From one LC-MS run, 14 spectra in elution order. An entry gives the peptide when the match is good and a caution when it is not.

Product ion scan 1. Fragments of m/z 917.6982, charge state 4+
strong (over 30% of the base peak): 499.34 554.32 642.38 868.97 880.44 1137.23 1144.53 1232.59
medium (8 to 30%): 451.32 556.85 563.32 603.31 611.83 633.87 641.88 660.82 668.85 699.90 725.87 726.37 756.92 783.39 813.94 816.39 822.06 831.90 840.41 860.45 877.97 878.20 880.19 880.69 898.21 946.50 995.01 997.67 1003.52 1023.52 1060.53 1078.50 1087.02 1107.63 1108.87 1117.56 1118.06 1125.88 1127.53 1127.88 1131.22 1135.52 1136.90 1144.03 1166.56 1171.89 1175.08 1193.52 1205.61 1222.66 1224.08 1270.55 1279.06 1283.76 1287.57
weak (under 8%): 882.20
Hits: none found

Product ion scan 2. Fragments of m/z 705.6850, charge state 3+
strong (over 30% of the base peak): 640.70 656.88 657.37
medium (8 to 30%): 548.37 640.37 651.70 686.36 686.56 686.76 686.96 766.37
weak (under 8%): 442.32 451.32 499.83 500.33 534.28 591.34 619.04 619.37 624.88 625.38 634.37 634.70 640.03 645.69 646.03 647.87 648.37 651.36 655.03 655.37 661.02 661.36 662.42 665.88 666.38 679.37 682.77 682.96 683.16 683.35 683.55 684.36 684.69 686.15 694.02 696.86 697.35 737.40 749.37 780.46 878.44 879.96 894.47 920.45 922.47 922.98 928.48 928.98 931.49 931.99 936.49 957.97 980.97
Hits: unassigned

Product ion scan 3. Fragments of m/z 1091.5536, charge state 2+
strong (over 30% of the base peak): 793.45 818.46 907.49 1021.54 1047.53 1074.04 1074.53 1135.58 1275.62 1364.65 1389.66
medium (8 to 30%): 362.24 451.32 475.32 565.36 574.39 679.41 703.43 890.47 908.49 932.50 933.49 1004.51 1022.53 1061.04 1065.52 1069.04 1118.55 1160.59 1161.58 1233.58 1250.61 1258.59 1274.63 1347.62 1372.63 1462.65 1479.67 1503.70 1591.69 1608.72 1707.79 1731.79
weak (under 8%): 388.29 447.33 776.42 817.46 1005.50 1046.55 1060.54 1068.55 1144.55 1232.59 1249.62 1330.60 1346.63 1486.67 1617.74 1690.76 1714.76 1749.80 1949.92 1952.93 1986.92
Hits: unidentified

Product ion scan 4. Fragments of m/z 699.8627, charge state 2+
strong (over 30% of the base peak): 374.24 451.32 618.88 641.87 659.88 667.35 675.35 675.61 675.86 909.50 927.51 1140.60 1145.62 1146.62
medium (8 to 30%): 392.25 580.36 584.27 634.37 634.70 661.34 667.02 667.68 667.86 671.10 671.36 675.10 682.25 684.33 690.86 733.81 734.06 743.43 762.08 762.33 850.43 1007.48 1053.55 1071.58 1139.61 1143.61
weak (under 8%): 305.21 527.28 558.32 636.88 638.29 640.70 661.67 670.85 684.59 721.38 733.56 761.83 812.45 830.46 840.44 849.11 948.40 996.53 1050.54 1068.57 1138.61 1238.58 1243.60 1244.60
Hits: no peptide assigned

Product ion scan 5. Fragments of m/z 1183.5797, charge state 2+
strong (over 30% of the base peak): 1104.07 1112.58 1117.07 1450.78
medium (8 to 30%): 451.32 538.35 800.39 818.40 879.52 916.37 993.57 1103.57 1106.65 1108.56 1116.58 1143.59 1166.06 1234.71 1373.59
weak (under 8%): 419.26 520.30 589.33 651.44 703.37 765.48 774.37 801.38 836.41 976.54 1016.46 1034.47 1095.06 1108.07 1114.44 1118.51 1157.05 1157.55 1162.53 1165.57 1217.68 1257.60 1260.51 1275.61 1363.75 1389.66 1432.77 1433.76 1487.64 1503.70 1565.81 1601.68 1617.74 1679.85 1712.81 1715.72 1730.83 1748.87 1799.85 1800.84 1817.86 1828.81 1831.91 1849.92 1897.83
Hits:
1. [TMTpro]-NTFK[TMTpro]MMGY[Phospho]S[Phospho]SK[TMTpro] | about even, 50%
Peak assignments:
m/z 538.35: y2
m/z 451.32: y1
m/z 419.26: b1
m/z 1730.83: b9-H3PO4
m/z 1828.81: b9
m/z 1897.83: b10-H2O
m/z 1817.86: b10-H3PO4
m/z 1748.87: y9-H3PO4
m/z 1849.92: y10-H3PO4
m/z 520.30: b2

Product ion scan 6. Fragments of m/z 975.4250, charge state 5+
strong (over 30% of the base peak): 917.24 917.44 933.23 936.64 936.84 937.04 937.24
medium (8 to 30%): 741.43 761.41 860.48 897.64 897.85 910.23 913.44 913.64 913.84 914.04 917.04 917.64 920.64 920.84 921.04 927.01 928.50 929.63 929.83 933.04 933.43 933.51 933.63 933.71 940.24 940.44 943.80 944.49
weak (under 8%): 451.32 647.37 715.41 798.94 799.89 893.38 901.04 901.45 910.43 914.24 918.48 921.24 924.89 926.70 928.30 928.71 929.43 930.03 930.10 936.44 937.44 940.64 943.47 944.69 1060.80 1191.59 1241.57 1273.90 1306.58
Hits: unidentified

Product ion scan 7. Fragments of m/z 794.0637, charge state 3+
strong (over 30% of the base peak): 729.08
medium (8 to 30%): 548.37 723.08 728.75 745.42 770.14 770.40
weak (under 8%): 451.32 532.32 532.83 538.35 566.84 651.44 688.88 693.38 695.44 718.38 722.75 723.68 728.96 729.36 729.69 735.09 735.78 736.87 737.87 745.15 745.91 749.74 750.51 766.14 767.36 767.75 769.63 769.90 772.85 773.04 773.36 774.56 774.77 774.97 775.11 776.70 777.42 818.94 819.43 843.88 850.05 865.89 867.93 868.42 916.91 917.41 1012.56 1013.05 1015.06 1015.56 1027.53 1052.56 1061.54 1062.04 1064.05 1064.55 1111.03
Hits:
1. [TMTpro]-EK[TMTpro]QS[Phospho]S[Phospho]NENFPK[TMTpro] | more likely than not, 65%
Peak assignments:
m/z 548.37: y2
m/z 451.32: y1
m/z 917.41: b9++ isotope
m/z 868.42: b9-H3PO4++ isotope
m/z 916.91: b9++
m/z 867.93: b9-H3PO4++
m/z 695.44: y3
m/z 532.83: b4-H3PO4++ isotope
m/z 532.32: b4-H3PO4++

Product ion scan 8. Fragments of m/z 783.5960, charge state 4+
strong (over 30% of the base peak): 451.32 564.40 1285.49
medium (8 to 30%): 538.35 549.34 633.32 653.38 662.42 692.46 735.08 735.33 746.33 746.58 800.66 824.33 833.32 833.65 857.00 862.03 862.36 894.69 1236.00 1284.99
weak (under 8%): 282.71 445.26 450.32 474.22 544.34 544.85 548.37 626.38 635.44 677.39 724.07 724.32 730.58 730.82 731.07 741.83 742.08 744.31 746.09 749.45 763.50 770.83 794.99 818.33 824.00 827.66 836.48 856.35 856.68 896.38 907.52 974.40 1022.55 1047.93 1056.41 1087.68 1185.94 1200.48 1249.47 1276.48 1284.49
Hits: unassigned

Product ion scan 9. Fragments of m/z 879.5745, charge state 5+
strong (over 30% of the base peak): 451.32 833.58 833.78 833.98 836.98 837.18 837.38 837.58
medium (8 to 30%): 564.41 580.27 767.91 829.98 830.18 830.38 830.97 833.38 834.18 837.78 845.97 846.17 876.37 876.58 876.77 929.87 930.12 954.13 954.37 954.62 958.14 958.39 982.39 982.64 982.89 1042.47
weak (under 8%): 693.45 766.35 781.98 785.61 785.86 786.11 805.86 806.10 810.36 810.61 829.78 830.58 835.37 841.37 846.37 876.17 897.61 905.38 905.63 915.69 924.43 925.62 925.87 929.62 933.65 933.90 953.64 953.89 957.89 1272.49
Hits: no reliable match

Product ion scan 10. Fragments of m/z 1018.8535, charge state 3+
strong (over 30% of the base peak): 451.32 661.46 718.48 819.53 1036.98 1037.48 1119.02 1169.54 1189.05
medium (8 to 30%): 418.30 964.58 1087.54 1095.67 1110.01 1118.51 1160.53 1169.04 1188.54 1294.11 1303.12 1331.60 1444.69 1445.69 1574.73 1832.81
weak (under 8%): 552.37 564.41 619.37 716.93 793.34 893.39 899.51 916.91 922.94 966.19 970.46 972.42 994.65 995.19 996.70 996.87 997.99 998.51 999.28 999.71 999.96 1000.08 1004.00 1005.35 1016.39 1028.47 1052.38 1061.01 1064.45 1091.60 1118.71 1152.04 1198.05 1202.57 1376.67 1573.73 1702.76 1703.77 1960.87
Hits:
1. [TMTpro]-ISNSS[Phospho]TIDEIEEEQLYTGPLK[TMTpro] | about even, 55%
2. [TMTpro]-ISNS[Phospho]STIDEIEEEQLYTGPLK[TMTpro] | less likely, 25%
3. [TMTpro]-ISNSST[Phospho]IDEIEEEQLYTGPLK[TMTpro] | less likely, 15%
Protein: DNA repair protein RAD51 homolog (PF3D7_1107400, Q8IIS8); Species: Plasmodium falciparum
Peak assignments (best match):
m/z 718.48: y4
m/z 661.46: y3
m/z 819.53: y5
m/z 451.32: y1
m/z 1445.69: b10 isotope
m/z 1444.69: b10
m/z 1087.54: b7
m/z 1331.60: b9
m/z 1574.73: b11 isotope
m/z 964.58: y6-H2O
m/z 418.30: b1
m/z 1095.67: y7
m/z 1573.73: b11
m/z 1703.77: b12 isotope
m/z 1202.57: b8
m/z 1702.76: b12
m/z 564.41: y2
m/z 619.37: b3

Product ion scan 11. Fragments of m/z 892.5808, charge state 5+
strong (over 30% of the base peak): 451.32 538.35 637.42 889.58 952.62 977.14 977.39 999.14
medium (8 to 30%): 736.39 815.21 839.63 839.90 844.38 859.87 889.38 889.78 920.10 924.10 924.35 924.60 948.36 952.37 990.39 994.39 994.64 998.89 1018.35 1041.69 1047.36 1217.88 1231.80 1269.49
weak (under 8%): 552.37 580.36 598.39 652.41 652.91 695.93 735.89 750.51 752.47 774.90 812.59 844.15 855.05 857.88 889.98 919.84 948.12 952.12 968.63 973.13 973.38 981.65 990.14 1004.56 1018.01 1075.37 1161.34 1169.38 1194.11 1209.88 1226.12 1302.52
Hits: no confident match

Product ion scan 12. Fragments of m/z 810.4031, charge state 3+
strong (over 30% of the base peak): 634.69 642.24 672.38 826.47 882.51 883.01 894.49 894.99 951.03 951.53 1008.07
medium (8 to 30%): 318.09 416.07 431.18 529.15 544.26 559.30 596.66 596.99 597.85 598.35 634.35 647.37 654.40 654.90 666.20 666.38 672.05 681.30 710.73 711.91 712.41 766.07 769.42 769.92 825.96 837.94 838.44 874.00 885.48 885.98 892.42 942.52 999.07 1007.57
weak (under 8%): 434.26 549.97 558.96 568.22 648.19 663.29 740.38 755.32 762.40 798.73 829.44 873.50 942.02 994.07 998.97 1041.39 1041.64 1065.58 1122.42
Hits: not identified

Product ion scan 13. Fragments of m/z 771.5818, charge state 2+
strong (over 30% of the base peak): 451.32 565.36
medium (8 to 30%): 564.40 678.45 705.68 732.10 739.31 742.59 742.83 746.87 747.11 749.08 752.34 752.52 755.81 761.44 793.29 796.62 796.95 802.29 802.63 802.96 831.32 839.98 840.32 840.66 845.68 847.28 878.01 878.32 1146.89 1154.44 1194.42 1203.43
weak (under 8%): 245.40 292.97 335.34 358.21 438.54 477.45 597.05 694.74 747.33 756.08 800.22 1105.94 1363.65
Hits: none found

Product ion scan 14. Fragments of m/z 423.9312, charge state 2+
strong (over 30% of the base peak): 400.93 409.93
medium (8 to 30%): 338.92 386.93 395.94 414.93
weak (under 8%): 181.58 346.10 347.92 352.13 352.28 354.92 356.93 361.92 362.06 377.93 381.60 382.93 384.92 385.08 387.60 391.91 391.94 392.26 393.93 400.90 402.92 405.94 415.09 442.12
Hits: no reliable match

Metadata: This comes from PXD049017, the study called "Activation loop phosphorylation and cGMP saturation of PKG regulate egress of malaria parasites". The sample comes from Plasmodium falciparum 3D7. Recorded for this sample: strain: 3D7; material: schizonts; treatment: compound 2 for 2 h then washout for 15 min; extract: phosphopeptides (SMOAC TiO2 and Fe-NTA), high pH reversed-phase fraction; tmt mix: PKG-GFP control, pkg T695A and pkg T695E lines (rapamycin treated), 3 biological x 2 technical replicates; fraction: 4. The proteins were cleaved with trypsin. Setup: Orbitrap Eclipse, CID.